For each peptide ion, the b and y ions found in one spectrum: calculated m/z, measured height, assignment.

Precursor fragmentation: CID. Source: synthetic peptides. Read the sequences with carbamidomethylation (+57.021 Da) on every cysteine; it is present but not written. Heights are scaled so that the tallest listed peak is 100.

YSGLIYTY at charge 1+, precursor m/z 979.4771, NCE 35
1) 283.13 (3) [y2]
2) 308.12 (5) [b3]
3) 421.21 (31) [b4]
4) 446.19 (9) [y3]
5) 534.29 (100) [b5]
6) 559.28 (9) [y4]
7) 672.36 (2) [y5]
8) 697.36 (94) [b6]
9) 729.38 (5) [y6]
10) 798.40 (85) [b7]
11) 816.41 (3) [y7]

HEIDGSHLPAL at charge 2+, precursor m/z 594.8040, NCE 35
1) 203.14 (2) [y2]
2) 267.11 (9) [b2]
3) 275.67 (2) [y5^2]
4) 276.62 (1) [b5^2]
5) 300.19 (57) [y3]
6) 319.19 (2) [y6^2]
7) 380.19 (5) [b3]
8) 388.67 (12) [b7^2]
9) 413.28 (12) [y4]
10) 445.21 (12) [b8^2]
11) 493.74 (12) [b9^2]
12) 495.22 (10) [b4]
13) 529.26 (57) [b10^2]
14) 550.33 (5) [y5]
15) 552.24 (1) [b5]
16) 639.27 (2) [b6]
17) 694.39 (5) [y7]
18) 776.33 (11) [b7]
19) 809.42 (6) [y8]
20) 889.42 (100) [b8]
21) 922.50 (15) [y9]
22) 1051.54 (4) [y10]

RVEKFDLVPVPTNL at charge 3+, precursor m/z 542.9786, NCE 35
1) 246.14 (2) [y2]
2) 444.25 (21) [y4]
3) 494.28 (18) [b8^2]
4) 592.35 (100) [b10^2]
5) 640.37 (8) [y6]
6) 691.40 (19) [b12^2]
7) 739.43 (2) [y7]
8) 748.42 (51) [b13^2]

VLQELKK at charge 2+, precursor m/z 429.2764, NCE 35
1) 147.11 (8) [y1]
2) 213.16 (26) [b2]
3) 275.21 (4) [y2]
4) 323.20 (12) [y5^2]
5) 341.22 (8) [b3]
6) 356.22 (1) [b6^2]
7) 379.74 (37) [y6^2]
8) 388.29 (11) [y3]
9) 470.26 (7) [b4]
10) 517.33 (22) [y4]
11) 583.34 (11) [b5]
12) 645.39 (100) [y5]
13) 711.44 (3) [b6]
14) 758.48 (14) [y6]

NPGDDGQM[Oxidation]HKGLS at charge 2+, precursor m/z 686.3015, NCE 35
1) 212.10 (1) [b2]
2) 269.12 (4) [b3]
3) 276.16 (1) [y3]
4) 344.68 (1) [y6^2]
5) 384.15 (9) [b4]
6) 404.25 (14) [y4]
7) 437.22 (9) [y8^2]
8) 484.68 (1) [b9^2]
9) 494.73 (7) [y9^2]
10) 499.18 (14) [b5]
11) 541.31 (9) [y5]
12) 548.73 (32) [b10^2]
13) 552.24 (4) [y10^2]
14) 556.20 (4) [b6]
15) 577.24 (29) [b11^2]
16) 580.75 (100) [y11^2]
17) 629.28 (50) [y12^2]
18) 633.78 (92) [b12^2]
19) 831.29 (3) [b8]
20) 873.42 (31) [y8]
21) 968.35 (6) [b9]
22) 988.45 (14) [y9]
23) 1096.45 (2) [b10]
24) 1103.48 (4) [y10]
25) 1160.50 (6) [y11]

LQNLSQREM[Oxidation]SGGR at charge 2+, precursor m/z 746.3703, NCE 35
1) 232.14 (2) [y2]
2) 242.15 (15) [b2]
3) 289.16 (9) [y3]
4) 356.19 (19) [b3]
5) 376.19 (19) [y4]
6) 404.69 (2) [y7^2]
7) 469.28 (15) [b4]
8) 512.24 (6) [y9^2]
9) 523.23 (45) [y5]
10) 556.31 (6) [b5]
11) 558.78 (4) [b9^2]
12) 568.78 (9) [y10^2]
13) 625.80 (19) [y11^2]
14) 630.80 (2) [b11^2]
15) 652.27 (21) [y6]
16) 659.31 (2) [b12^2]
17) 684.37 (32) [b6]
18) 689.83 (15) [y12^2]
19) 808.37 (2) [y7]
20) 840.47 (32) [b7]
21) 969.51 (100) [b8]
22) 1023.46 (4) [y9]
23) 1116.55 (11) [b9]
24) 1203.58 (6) [b10]
25) 1260.60 (4) [b11]
26) 1317.62 (19) [b12]

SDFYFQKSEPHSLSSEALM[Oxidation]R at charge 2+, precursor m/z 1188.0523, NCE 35
1) 506.28 (4) [y4]
2) 513.20 (4) [b4]
3) 660.27 (9) [b5]
4) 788.33 (9) [b6]
5) 809.38 (13) [y7]
6) 858.42 (9) [y15^2]
7) 922.47 (9) [y8]
8) 931.96 (9) [y16^2]
9) 1003.45 (13) [b8]
10) 1009.50 (13) [y9]
11) 1087.02 (100) [y18^2]
12) 1132.49 (48) [b9]
13) 1243.61 (87) [y11]
14) 1366.61 (9) [b11]
15) 1372.65 (17) [y12]
16) 1453.64 (4) [b12]
17) 1459.68 (39) [y13]
18) 1566.72 (9) [b13]
19) 1587.78 (13) [y14]
20) 1869.83 (4) [b16]

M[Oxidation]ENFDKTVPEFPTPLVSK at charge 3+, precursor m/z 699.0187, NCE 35
1) 371.23 (4) [y7^2]
2) 391.13 (1) [b3]
3) 444.76 (4) [y8^2]
4) 491.22 (5) [b8^2]
5) 538.20 (1) [b4]
6) 543.35 (3) [y5]
7) 557.81 (100) [y10^2]
8) 604.27 (4) [b10^2]
9) 607.34 (2) [y11^2]
10) 644.40 (1) [y6]
11) 653.22 (1) [b5]
12) 677.80 (16) [b11^2]
13) 741.45 (25) [y7]
14) 781.32 (1) [b6]
15) 882.37 (4) [b7]
16) 888.52 (7) [y8]
17) 909.99 (1) [y16^2]
18) 931.46 (3) [b16^2]
19) 981.43 (44) [b8]
20) 1017.56 (2) [y9]
21) 1114.61 (20) [y10]
22) 1207.53 (1) [b10]
23) 1354.60 (1) [b11]

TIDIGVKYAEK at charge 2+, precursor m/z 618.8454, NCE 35
1) 215.14 (14) [b2]
2) 276.16 (5) [y2]
3) 330.17 (41) [b3]
4) 347.19 (9) [y3]
5) 364.22 (3) [b7^2]
6) 369.21 (3) [y6^2]
7) 397.72 (4) [y7^2]
8) 443.25 (8) [b4]
9) 445.75 (6) [b8^2]
10) 454.27 (40) [y8^2]
11) 481.27 (2) [b9^2]
12) 500.27 (6) [b5]
13) 510.26 (22) [y4]
14) 511.78 (100) [y9^2]
15) 545.79 (6) [b10^2]
16) 568.32 (13) [y10^2]
17) 599.34 (13) [b6]
18) 638.35 (19) [y5]
19) 727.43 (4) [b7]
20) 737.42 (13) [y6]
21) 794.44 (71) [y7]
22) 890.50 (7) [b8]
23) 907.52 (30) [y8]
24) 961.54 (6) [b9]
25) 1022.55 (59) [y9]
26) 1090.58 (17) [b10]

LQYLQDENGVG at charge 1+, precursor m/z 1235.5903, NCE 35
1) 405.21 (3) [b3]
2) 518.30 (2) [b4]
3) 590.24 (1) [y6]
4) 646.36 (6) [b5]
5) 718.30 (5) [y7]
6) 761.38 (8) [b6]
7) 831.38 (4) [y8]
8) 890.43 (11) [b7]
9) 994.45 (11) [y9]
10) 1004.47 (14) [b8]
11) 1061.49 (12) [b9]
12) 1122.51 (1) [y10]
13) 1160.56 (100) [b10]

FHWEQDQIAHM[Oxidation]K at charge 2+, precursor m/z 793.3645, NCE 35
1) 285.13 (64) [b2]
2) 294.15 (9) [y2]
3) 431.21 (18) [y3]
4) 471.21 (45) [b3]
5) 502.24 (27) [y4]
6) 600.26 (18) [b4]
7) 615.33 (9) [y5]
8) 646.79 (18) [b10^2]
9) 651.30 (27) [y10^2]
10) 720.31 (55) [b11^2]
11) 728.32 (9) [b5]
12) 743.39 (36) [y6]
13) 843.34 (45) [b6]
14) 858.41 (18) [y7]
15) 971.40 (18) [b7]
16) 986.47 (18) [y8]
17) 1084.48 (36) [b8]
18) 1115.52 (36) [y9]
19) 1155.52 (45) [b9]
20) 1292.58 (27) [b10]
21) 1301.59 (100) [y10]

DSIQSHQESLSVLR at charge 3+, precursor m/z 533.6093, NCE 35
1) 175.12 (5) [y1]
2) 203.07 (6) [b2]
3) 237.66 (2) [y4^2]
4) 288.20 (12) [y2]
5) 294.20 (3) [y5^2]
6) 316.15 (7) [b3]
7) 337.71 (4) [y6^2]
8) 387.27 (16) [y3]
9) 398.68 (2) [b7^2]
10) 444.21 (7) [b4]
11) 463.20 (22) [b8^2]
12) 466.26 (46) [y8^2]
13) 474.30 (66) [y4]
14) 506.72 (17) [b9^2]
15) 563.26 (20) [b10^2]
16) 578.31 (72) [y10^2]
17) 587.39 (23) [y5]
18) 606.78 (11) [b11^2]
19) 642.34 (100) [y11^2]
20) 656.31 (5) [b12^2]
21) 668.30 (3) [b6]
22) 674.42 (25) [y6]
23) 698.88 (61) [y12^2]
24) 712.85 (2) [b13^2]
25) 742.40 (1) [y13^2]
26) 796.36 (1) [b7]
27) 803.46 (3) [y7]
28) 925.40 (3) [b8]
29) 931.52 (2) [y8]
30) 1012.43 (3) [b9]

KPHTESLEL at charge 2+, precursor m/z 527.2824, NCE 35
1) 226.15 (24) [b2]
2) 261.14 (3) [y2]
3) 363.21 (3) [b3]
4) 397.21 (4) [b7^2]
5) 461.74 (100) [b8^2]
6) 593.30 (3) [b5]
7) 680.34 (2) [b6]
8) 691.35 (2) [y6]
9) 793.42 (18) [b7]
10) 828.41 (27) [y7]
11) 922.46 (13) [b8]